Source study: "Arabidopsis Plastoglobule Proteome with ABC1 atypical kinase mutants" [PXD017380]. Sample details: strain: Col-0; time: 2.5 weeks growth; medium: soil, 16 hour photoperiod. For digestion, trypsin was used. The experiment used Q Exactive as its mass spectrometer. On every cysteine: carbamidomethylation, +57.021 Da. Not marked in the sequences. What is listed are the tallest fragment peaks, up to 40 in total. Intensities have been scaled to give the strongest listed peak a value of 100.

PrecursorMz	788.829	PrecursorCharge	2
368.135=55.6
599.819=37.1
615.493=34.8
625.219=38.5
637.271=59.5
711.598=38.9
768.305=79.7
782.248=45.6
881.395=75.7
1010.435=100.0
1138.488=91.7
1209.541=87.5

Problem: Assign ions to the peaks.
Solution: 637.27 y5 | 768.31 y6 +M | 881.40 y7 +L | 1010.44 y8 +E | 1138.49 y9 +Q | 1209.54 y10 +A | 368.14 b3 +GM[+15.9949]Y

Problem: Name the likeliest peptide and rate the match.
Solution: GM[+15.9949]YAQELMSNCEK
Estimated probability: 99%

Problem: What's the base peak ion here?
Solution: The peak at m/z 1010.435 comes from y8, that is, the last 8 residues (ELMSNCEK), charge 1+.